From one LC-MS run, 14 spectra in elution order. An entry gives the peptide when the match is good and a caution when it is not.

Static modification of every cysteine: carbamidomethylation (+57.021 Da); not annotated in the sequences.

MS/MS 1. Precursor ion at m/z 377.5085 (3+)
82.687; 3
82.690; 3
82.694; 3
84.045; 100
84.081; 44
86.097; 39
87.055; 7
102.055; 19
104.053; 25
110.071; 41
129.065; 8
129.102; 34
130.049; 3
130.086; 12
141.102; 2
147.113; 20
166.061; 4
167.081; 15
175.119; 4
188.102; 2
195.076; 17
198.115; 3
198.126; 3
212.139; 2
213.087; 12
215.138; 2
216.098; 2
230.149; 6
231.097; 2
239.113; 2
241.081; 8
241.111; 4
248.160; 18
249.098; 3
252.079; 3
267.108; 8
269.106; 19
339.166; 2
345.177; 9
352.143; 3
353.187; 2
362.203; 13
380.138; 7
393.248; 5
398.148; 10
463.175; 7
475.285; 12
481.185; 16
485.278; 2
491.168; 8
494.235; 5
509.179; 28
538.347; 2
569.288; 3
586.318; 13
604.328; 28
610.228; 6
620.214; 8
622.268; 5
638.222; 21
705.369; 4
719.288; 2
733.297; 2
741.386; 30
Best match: EEMHELNTK, probability 99%
PTMs: none | Cleavages seen: 6 of 8 | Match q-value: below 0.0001 | Organism: Schistosoma mansoni | Residues whose order the peaks leave open: E1-M3
Ions assigned: immonium E-H2O (84.05), immonium K-NH3 (84.08), immonium L/I (86.10), immonium N (87.06), a1 (102.06), immonium M (104.05), immonium H (110.07), y1-H2O (129.10), y1-NH3 (130.09), y1 (147.11), NT-CO internal (188.10), NT internal (216.10), y2-H2O (230.15), a2 (231.10), HE-CO internal (239.11), b2-H2O (241.08), MH-CO internal (241.11), y2 (248.16), HE-H2O internal (249.10), HE internal (267.11), MH internal (269.11), y3-NH3 (345.18), y3 (362.20), EMH-H2O internal (380.14), EMH internal (398.15), y4 (475.29), HELN internal (494.24), b4-H2O (509.18), y5-H2O (586.32), y5 (604.33), b5-H2O (638.22), y6 (741.39)

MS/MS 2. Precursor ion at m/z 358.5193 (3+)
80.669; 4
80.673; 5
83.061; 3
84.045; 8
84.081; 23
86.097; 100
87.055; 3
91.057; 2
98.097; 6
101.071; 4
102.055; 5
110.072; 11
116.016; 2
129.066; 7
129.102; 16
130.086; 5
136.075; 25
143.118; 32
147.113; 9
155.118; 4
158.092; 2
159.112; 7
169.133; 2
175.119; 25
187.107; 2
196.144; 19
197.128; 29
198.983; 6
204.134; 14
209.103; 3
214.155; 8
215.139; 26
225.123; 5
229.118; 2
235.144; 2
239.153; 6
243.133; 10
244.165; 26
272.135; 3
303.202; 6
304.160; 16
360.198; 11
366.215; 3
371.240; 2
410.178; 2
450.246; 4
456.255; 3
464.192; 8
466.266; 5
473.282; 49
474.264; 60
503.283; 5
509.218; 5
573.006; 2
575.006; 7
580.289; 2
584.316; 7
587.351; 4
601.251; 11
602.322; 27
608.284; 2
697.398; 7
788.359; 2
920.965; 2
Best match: KYGCVYVGK, probability 90%
PTMs: only the fixed ones | Cleavages seen: 5 of 8 | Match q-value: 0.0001 | Residues whose order the peaks leave open: K1-C4
Ions assigned: immonium K-NH3 (84.08), y1-H2O (129.10), y1-NH3 (130.09), immonium Y (136.08), y1 (147.11), y2-NH3 (187.11), y2 (204.13), y4-NH3++ (225.12), y3 (303.20), y4 (466.27), b4 (509.22), a5 (580.29), b5 (608.28)

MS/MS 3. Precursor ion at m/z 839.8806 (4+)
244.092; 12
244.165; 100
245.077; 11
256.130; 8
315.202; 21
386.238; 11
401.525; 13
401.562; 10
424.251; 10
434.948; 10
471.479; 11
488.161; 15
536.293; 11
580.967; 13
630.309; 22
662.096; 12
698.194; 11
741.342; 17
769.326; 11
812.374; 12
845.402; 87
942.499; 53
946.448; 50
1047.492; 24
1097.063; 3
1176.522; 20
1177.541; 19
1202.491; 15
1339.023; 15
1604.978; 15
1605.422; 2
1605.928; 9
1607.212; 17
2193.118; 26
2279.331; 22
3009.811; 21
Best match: DENEKPVCTEYKDEGISSVETTSQEDAAPK, probability 90%
PTMs: only the fixed ones | Cleavages seen: 12 of 29 | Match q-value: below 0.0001 | Residues whose order the peaks leave open: D1-E2, N3-E4, K5-V7, C8-E10, Y11-V19, S23-Q24, E25-D26, P29-K30
Ions assigned: EN internal (244.09), y2 (244.17), b2 (245.08), y3 (315.20), y4 (386.24), b4 (488.16), y6 (630.31), y7-NH3 (741.34), b7 (812.37), y8 (845.40), y9 (946.45), y10 (1047.49), y11 (1176.52), b10 (1202.49)

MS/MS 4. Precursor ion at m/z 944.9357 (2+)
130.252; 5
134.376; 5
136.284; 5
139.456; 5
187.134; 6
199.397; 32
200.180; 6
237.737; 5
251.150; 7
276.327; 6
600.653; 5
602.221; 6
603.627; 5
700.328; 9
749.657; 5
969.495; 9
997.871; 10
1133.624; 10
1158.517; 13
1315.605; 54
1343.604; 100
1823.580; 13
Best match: RAEDVELTEDNAHLYN, probability 60%
Ions assigned: b6 (700.33), b10 (1158.52), a12 (1315.61), b12 (1343.60)

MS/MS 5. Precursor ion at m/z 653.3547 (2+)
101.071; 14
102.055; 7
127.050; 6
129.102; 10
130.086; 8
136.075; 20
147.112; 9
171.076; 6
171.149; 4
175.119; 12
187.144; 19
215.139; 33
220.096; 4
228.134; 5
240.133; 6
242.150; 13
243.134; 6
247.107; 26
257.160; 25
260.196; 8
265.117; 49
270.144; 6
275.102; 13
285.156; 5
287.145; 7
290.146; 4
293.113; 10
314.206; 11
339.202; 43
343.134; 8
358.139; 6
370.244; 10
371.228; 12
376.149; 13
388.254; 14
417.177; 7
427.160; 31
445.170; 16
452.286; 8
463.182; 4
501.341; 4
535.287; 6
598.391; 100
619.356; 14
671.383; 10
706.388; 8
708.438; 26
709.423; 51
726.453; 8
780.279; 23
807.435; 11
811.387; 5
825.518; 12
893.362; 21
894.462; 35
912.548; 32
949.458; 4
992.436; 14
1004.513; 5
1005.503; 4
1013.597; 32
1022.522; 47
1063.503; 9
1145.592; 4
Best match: EYTSVQPIQIK, probability 99%
PTMs: none | Cleavages seen: 9 of 10 | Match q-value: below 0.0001 | Organism: Schistosoma mansoni | Residues whose order the peaks leave open: E1-Y2
Ions assigned: immonium Q (101.07), a1 (102.06), y1-H2O (129.10), y1-NH3 (130.09), immonium Y (136.08), y1 (147.11), VQ internal (228.13), IQ internal (242.15), y2 (260.20), a2 (265.12), b2-H2O (275.10), b2 (293.11), QPI internal (339.20), y3-H2O (370.24), y3-NH3 (371.23), b3-H2O (376.15), y3 (388.25), PIQI internal (452.29), b4-H2O (463.18), y4 (501.34), y5 (598.39), y6-NH3 (709.42), y6 (726.45), y7 (825.52), y8 (912.55), y9 (1013.60)

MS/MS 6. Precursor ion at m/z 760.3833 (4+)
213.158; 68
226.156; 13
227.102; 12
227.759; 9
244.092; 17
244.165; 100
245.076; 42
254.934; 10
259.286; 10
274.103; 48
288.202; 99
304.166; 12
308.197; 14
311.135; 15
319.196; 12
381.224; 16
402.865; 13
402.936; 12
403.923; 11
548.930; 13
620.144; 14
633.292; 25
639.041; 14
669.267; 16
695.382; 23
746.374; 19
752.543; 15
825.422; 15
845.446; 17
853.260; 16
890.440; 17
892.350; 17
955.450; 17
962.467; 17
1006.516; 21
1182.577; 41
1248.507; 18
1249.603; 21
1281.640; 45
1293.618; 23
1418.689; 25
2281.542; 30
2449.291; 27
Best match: IVSADEPPINLNDEIHVEQTENISHPK, probability 90%
PTMs: none | Cleavages seen: 7 of 26 | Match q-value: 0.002 | Residues whose order the peaks leave open: I1-V2, S3-I15, E18-E21, N22-S24, P26-K27
Ions assigned: b2 (213.16), y2-H2O (226.16), y2 (244.17), SAD internal (274.10), PPI internal (308.20), y3 (381.22), y6 (695.38), y10 (1182.58), y11 (1281.64), y12 (1418.69)

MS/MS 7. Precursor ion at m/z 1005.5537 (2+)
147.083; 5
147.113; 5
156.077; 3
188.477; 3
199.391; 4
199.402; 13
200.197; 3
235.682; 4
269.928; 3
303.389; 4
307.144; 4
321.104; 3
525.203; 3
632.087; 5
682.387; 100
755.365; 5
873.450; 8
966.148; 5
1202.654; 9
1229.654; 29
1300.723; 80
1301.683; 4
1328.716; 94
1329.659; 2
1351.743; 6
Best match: VYELRPDGSVIVPPGGNLK, probability 60%
Ions assigned: y1 (147.11), y7 (682.39), b7 (873.45), b11 (1229.65), a12 (1300.72), b12 (1328.72)

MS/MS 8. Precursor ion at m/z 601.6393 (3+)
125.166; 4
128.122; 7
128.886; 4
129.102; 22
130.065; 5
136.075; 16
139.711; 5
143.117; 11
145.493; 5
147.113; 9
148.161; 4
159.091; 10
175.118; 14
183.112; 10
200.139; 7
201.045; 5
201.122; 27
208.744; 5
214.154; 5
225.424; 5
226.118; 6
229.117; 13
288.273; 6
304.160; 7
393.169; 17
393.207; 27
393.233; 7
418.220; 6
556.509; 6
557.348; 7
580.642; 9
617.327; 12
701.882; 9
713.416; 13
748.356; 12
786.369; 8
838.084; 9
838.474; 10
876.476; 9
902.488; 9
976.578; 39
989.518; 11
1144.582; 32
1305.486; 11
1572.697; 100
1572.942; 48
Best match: ISDTNKPIWMLAEER, probability 90%
PTMs: none | Cleavages seen: 6 of 14 | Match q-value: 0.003 | Residues whose order the peaks leave open: I1-S2, D3-K6, P7-W9, L11-E13
Ions assigned: immonium W (159.09), y1 (175.12), b2-H2O (183.11), b2 (201.12), y2 (304.16), y5 (617.33), y6 (748.36), y9 (1144.58)

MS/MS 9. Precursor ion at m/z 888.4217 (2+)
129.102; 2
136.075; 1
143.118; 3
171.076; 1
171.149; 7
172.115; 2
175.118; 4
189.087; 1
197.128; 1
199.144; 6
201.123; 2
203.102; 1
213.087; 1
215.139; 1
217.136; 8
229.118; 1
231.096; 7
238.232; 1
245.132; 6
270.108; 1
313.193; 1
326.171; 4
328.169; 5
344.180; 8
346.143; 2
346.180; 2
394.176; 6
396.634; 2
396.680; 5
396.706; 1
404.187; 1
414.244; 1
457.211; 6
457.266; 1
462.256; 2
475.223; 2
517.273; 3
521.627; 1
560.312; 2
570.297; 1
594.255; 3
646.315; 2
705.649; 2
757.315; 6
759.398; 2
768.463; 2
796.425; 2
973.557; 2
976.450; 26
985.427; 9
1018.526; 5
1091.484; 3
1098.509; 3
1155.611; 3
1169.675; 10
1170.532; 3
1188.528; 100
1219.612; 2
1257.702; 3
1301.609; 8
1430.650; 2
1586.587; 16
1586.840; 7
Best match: MLTELPDGCLELNDR, probability 90%
PTMs: only the fixed ones | Cleavages seen: 11 of 14 | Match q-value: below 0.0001 | Organism: Schistosoma mansoni | Residues whose order the peaks leave open: M1-L2, G8-C9, N13-D14
Ions assigned: y1 (175.12), LT-H2O internal (197.13), TE-CO internal (203.10), PD internal (213.09), LT internal (215.14), a2 (217.14), TE internal (231.10), b2 (245.13), PDG internal (270.11), LPD internal (326.17), b3-H2O (328.17), LTE internal (344.18), b3 (346.18), y3 (404.19), b4-H2O (457.21), LTEL internal (457.27), b4 (475.22), y4 (517.27), b5-H2O (570.30), y5 (646.32), y6 (759.40), y8 (976.45), y9 (1091.48), y10-H2O (1170.53), y10 (1188.53), y11 (1301.61), y12 (1430.65)

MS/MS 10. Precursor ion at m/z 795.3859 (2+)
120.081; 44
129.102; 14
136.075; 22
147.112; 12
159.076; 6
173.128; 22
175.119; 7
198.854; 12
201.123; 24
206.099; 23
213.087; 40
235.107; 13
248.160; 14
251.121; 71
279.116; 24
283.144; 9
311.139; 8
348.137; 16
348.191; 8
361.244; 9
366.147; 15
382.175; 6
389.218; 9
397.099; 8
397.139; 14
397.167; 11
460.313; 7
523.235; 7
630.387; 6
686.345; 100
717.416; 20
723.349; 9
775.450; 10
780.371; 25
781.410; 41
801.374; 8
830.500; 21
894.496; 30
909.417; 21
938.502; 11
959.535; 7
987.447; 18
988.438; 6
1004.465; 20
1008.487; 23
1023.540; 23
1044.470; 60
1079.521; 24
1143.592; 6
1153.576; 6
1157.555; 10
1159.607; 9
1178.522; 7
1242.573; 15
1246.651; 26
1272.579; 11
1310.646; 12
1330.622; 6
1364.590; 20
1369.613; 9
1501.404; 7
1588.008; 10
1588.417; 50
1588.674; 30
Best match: SIFYAVEGSLSDSSK, probability 99%
PTMs: none | Cleavages seen: 9 of 14 | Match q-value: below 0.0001 | Residues whose order the peaks leave open: S1-I2, S9-L10, S11-S14
Ions assigned: immonium F (120.08), y1-H2O (129.10), immonium Y (136.08), y1 (147.11), a2 (173.13), b2 (201.12), b3 (348.19), y8-NH3++ (382.18), y5 (523.24), y7 (723.35), y8 (780.37), y9 (909.42), y10 (1008.49), y11 (1079.52), y12 (1242.57)
Probable second peptide in the scan: MFSAEEISSM[+15.9949]VLTK (2+), giving y2 (248.16), b2 (279.12), y3 (361.24), b3 (366.15), y4 (460.31), y7 (781.41), y8 (894.50), y9 (1023.54), y12 (1310.65)

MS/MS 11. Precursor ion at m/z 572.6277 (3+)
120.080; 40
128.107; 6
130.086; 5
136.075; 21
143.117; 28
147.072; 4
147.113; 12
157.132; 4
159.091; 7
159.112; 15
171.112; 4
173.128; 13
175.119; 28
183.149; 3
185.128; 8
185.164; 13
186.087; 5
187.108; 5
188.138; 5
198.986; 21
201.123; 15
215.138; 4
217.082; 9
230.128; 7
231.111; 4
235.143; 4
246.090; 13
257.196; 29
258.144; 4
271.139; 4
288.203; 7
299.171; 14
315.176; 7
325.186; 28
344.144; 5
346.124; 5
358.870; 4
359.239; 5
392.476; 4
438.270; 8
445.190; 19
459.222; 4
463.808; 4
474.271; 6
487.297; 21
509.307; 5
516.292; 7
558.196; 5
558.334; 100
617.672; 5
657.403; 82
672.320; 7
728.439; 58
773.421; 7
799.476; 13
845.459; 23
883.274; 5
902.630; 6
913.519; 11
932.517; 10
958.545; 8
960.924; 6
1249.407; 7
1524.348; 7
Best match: VTDEVGAMNAAVAQALR, probability 99%
PTMs: none | Cleavages seen: 12 of 16 | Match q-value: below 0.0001 | Residues whose order the peaks leave open: V1-T2, D3-E4, V5-A7
Ions assigned: AV-CO internal (143.12), AL-CO internal (157.13), AV internal (171.11), a2 (173.13), y1 (175.12), AL internal (185.13), NA internal (186.09), b2 (201.12), TD internal (217.08), MN internal (246.09), AQA internal (271.14), y2 (288.20), VAQ internal (299.17), DEV internal (344.14), TDE internal (346.12), y3 (359.24), b4 (445.19), y4 (487.30), y5 (558.33), y6 (657.40), b7 (672.32), y7 (728.44), y8 (799.48), y9 (913.52)

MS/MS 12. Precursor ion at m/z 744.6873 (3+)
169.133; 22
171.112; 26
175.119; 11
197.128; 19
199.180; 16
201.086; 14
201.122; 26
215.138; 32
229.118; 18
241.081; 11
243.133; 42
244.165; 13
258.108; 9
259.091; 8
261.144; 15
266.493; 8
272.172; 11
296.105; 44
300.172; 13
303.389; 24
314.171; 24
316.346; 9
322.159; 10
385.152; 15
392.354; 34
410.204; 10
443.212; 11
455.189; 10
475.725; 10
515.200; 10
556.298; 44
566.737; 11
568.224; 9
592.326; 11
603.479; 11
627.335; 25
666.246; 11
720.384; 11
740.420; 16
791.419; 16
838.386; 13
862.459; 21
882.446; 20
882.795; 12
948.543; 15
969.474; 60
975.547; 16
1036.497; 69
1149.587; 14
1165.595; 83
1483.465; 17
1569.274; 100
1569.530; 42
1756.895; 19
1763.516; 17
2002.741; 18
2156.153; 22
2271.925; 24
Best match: IEIEAIAVQEESGSQGNESLE, probability 60%
Ions assigned: a2 (215.14), b2 (243.13), y2 (261.14), b5 (556.30), b7 (740.42)

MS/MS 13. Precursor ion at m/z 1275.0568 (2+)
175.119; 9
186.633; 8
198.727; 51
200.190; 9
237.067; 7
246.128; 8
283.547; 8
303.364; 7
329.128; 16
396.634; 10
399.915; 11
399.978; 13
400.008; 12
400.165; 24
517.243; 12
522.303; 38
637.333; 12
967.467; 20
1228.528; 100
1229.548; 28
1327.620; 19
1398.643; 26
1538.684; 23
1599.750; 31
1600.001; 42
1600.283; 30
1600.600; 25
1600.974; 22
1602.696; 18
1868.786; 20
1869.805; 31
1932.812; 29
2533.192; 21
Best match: VSCLGVSEDGM[+15.9949]AVCTGSWDSFLR, probability 90%
PTMs: oxidation on M11 | Cleavages seen: 9 of 22 | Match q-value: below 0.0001 | Residues whose order the peaks leave open: V1-G5, V6-D9, G10-M11, C14-T15, G16-W18, S20-L22
Ions assigned: y1 (175.12), b3-H2O (329.13), b5 (517.24), y4 (522.30), y5 (637.33), y8 (967.47), y10 (1228.53), y11 (1327.62), y12 (1398.64), y14 (1602.70), y17-CH4SO (1869.81)

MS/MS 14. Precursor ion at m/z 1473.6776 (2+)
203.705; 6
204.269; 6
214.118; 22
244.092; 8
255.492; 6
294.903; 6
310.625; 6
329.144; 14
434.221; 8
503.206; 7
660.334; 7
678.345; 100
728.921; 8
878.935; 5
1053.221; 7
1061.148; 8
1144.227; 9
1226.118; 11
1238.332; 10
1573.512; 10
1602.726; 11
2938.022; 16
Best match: NVDIEDNETYVNYLQEESLPFTADK, probability 60%
Ions assigned: b2 (214.12), NE internal (244.09), b3 (329.14), y4 (434.22), y6-H2O (660.33), y6 (678.35)

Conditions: Source species: Schistosoma mansoni. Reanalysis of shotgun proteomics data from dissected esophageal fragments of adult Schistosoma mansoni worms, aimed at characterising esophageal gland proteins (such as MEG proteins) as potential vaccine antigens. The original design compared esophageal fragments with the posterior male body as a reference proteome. Sample conditions: material: esophageal fragment of adult worm; time: adult, 45 days after mouse infection. Protease used: trypsin. Acquisition instrument: Q Exactive HF.